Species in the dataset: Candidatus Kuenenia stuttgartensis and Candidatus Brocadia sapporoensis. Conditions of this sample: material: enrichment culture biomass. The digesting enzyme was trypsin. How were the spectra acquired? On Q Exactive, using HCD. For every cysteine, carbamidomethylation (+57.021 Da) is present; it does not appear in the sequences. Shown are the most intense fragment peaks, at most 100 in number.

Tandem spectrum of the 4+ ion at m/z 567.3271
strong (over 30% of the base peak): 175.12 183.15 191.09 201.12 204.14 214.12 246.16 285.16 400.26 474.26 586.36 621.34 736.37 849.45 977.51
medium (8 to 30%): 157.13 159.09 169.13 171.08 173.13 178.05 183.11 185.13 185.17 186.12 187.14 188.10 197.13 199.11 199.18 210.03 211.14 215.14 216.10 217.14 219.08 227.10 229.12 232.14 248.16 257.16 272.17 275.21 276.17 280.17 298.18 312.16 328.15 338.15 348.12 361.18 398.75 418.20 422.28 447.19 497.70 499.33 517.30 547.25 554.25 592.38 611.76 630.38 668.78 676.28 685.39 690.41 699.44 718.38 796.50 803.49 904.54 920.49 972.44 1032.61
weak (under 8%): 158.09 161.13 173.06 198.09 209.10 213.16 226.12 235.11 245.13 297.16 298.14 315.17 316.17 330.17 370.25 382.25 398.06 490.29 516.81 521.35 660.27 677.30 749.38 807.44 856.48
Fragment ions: {"275.21": "y2 +KK", "422.28": "y3 +F", "521.35": "y4 +V", "592.38": "y5 +A", "1032.61": "y9", "516.81": "y9++", "685.39": "y12++ +EAH", "216.10": "b2 +NT", "315.17": "b3 +V", "198.09": "b2-H2O", "297.16": "b3-H2O", "298.14": "b3-NH3", "188.10": "a2"}
Sequence: NTVIKDLIEAHPETLAVFKK - 90%
Mods: none; Chemical formula: C104H172N26O30; Error: +2.7 ppm; Share of listed intensity explained: 7%; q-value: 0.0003